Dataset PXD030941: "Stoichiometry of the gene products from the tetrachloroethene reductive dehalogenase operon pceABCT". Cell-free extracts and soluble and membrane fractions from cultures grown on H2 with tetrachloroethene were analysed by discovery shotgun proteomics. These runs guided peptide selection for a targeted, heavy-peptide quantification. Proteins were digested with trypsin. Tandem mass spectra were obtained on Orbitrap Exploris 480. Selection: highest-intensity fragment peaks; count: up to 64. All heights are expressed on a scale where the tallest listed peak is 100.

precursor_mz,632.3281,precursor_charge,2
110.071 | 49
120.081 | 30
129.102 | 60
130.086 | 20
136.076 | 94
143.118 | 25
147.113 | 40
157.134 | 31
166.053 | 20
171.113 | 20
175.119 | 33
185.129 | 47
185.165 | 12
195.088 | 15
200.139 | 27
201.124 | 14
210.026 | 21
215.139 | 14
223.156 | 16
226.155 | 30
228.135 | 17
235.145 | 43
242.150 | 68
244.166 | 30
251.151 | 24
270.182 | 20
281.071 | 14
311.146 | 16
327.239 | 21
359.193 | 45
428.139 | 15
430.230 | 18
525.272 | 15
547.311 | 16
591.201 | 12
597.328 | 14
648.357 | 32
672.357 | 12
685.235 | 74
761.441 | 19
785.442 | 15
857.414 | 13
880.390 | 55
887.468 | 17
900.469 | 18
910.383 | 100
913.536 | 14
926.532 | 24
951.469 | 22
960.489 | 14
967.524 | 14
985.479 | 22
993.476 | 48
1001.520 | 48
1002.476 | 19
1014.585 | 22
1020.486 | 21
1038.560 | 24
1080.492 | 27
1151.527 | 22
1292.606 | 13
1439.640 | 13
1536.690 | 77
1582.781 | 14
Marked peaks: y1 +K = 147.113 | y3 +PD = 359.193 | y4 +A = 430.230 | y6 +EL = 672.357 | y7 +L = 785.442 | y8 +D = 900.469 | y9 +T = 1001.520 | y1-H2O = 129.102 | y1-NH3 = 130.086 | a2 = 235.145 | immonium Y = 136.076
Matches: {"VYTDLELAPDK": 0.98}
Monoisotopic mass: 1262.6394 Da | Intensity explained: 23% | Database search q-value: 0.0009 | Order not fixed by the main ion series: V1-Y2, E6-L7, P9-D10